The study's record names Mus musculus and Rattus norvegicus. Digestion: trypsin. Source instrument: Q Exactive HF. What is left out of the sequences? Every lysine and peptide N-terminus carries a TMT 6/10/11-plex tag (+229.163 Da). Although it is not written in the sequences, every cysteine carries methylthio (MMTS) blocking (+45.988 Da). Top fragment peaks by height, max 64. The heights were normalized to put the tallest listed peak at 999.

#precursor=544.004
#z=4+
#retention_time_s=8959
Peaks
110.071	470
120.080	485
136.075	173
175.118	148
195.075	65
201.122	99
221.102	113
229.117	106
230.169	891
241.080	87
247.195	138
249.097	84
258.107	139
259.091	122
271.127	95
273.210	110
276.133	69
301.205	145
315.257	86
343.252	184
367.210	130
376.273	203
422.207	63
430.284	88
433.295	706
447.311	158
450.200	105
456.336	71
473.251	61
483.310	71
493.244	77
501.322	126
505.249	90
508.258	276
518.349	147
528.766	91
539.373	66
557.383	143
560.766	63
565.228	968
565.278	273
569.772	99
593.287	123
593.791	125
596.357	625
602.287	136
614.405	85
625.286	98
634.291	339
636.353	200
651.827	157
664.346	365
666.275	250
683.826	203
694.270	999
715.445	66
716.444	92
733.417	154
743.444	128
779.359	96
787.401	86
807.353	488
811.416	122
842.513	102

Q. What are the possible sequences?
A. ACDELVEEM(+15.99)EHYGK
Estimated confidence: 99%
Close rivals: none found

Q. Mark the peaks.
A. 110.071: immonium H, 136.075: immonium Y, 201.122: int VE-CO, 229.117: int VE, 230.169: tag ion, 241.080: int EE-H2O, 259.091: int EE, 273.210: a1, 301.205: b1, 367.210: y4++, 376.273: y1, 422.207: a2, 433.295: y2, 450.200: b2, 473.251: y6-CH4SO++, 505.249: y6++, 560.766: y7-H2O++, 565.228: b3, 569.772: y7++, 596.357: y3, 625.286: y8-H2O++, 634.291: y8++, 651.827: y9-CH4SO++, 666.275: a4, 683.826: y9++, 694.270: b4, 733.417: y4, 779.359: a5, 807.353: b5

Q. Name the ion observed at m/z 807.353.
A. m/z 807.353 is b5: the first 5 residues (ACDEL), charge 1+.

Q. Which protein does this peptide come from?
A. Procollagen-lysine,2-oxoglutarate 5-dioxygenase 2 (Plod2, Q9R0B9, Mus musculus), residues 575 to 588; it is shared, with other genes numbering 1.

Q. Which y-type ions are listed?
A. y1, y2, y3, y4, y6, y7, y8 and y9.